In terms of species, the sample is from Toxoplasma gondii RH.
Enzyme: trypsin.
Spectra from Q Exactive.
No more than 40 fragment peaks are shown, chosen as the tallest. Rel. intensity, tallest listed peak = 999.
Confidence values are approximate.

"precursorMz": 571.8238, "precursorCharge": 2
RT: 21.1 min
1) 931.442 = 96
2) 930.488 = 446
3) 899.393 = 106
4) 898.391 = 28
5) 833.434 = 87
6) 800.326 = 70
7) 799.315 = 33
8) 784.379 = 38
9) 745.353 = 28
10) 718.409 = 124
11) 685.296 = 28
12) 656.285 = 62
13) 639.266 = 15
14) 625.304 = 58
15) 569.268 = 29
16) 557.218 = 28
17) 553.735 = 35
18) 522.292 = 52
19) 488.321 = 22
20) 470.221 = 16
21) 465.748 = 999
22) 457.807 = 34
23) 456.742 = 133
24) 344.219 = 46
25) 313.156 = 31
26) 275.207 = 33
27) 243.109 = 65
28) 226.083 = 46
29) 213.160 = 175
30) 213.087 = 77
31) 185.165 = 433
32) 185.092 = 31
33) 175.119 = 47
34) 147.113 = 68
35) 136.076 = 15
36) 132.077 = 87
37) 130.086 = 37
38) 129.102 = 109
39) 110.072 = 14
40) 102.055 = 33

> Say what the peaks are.
147.113  y1 +K
275.207  y2 +K
488.321  y4 +NV
718.409  y6 +TE
833.434  y7 +D
930.488  y8 +P
465.748  y8^2
522.292  y9^2 +L
213.160  b2 +VL
129.102  y1-18
130.086  y1-17
456.742  y8-18^2
185.165  a2
185.092  PD-28 internal
213.087  PD internal
557.218  PDTEN internal
656.285  PDTENV internal
102.055  immonium E

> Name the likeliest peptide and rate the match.
VLPDTENVKK (confidence 99%)

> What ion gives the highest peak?
The ion observed at m/z 465.748 is y8^2. It represents the last 8 residues (PDTENVKK), charge 2+.

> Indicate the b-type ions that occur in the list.
b2.

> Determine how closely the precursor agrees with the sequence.
The computed m/z is 571.8244; the error is therefore -1.1 ppm.